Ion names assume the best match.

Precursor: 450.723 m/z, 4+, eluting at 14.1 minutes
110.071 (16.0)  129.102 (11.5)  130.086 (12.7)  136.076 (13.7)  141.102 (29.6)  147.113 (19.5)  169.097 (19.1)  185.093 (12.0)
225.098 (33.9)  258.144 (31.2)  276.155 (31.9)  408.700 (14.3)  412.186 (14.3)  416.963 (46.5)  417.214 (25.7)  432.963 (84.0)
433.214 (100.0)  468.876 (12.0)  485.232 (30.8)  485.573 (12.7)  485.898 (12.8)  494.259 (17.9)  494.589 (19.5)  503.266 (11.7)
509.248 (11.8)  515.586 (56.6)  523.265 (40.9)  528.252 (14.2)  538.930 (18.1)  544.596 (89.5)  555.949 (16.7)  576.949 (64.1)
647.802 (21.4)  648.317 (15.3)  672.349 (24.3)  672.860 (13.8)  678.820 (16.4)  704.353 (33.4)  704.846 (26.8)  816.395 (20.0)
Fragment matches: 433.214 is y14^4 iso1, 544.596 is y13^3, 432.963 is y14^4, 576.949 is y14^3, 515.586 is y12^3, 225.098 is internal SH, 704.353 is y11^2, 276.155 is y2, 258.144 is y2-H2O, 141.102 is a2, 672.349 is y11-CH4SO^2, 647.802 is y10^2, 816.395 is y13^2, 147.113 is y1, 169.097 is b2, 110.071 is H immonium, 412.186 is y6^2, 408.700 is y13^4, 130.086 is y1-NH3, 185.093 is internal PS, 129.102 is y1-H2O
Best candidate: APSHLSVREM(+15.99)REDEK [very strong]
Molecular formula: C73H122N24O27S | Explained intensity: 66% | Bonds covered: 8 of 14 | Order not fixed by the main ion series: S6-E9, M10-D13

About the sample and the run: This one is from Homo sapiens. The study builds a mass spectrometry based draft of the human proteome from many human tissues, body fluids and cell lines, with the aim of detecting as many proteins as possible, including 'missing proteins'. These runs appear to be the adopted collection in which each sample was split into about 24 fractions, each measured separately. The digesting enzyme was trypsin. Fragment ions were generated by HCD.